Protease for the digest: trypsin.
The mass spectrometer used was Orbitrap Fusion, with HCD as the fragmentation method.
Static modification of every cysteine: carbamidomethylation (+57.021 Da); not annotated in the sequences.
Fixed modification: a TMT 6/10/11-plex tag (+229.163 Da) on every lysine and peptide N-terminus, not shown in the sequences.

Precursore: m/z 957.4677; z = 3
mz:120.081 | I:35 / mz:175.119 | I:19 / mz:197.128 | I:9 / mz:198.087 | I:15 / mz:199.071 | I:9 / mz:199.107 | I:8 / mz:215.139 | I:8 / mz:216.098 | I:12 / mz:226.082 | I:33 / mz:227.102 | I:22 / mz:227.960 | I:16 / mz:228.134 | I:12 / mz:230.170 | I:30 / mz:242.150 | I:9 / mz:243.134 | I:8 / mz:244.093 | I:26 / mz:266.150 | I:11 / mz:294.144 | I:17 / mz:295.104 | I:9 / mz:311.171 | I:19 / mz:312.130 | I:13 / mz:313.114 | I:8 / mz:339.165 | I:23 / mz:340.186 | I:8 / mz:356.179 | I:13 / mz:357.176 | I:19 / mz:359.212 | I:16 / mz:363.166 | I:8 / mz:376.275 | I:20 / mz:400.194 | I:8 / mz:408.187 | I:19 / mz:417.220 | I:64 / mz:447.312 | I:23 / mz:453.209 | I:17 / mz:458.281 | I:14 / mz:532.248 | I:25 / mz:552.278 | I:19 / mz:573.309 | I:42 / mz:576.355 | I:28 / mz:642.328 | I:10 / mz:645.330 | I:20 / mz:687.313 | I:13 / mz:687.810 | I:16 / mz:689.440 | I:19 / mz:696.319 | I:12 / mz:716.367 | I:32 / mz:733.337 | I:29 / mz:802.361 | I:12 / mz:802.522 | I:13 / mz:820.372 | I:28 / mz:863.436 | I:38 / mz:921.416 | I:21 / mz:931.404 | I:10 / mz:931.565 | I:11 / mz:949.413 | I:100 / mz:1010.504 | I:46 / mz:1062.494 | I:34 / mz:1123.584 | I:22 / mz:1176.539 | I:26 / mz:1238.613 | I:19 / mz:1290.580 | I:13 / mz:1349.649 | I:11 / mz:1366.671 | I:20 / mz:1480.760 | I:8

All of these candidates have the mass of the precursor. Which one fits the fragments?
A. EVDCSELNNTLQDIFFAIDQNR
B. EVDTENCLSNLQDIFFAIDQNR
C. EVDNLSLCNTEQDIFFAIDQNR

A fits best. Count of matched b and y ions: 19 for A, 13 for B and 13 for C.

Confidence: firm, 99%
Fragment annotation: {"Imm-F": 120.081, "y1": 175.119, "internal-TL-H2O": 197.128, "internal-NT-H2O": 198.087, "internal-TL": 215.139, "internal-NT": 216.098, "internal-LN": 228.134, "intact tag": 230.170, "internal-LQ": 242.150, "internal-EL": 243.134, "internal-QD": 244.093, "internal-ELN-H2O": 339.165, "internal-ELN": 357.176, "b1": 359.212, "y3-NH3": 400.194, "y3": 417.220, "b2": 458.281, "y4": 532.248, "b3": 573.309, "y5": 645.330, "y6": 716.367, "b4": 733.337, "b5-H2O": 802.361, "b5": 820.372, "y7": 863.436, "a6": 921.416, "b6-H2O": 931.404, "b6": 949.413, "y8": 1010.504, "b7": 1062.494, "y9": 1123.584, "b8": 1176.539, "y10": 1238.613, "b9": 1290.580, "y11-NH3": 1349.649, "y11": 1366.671}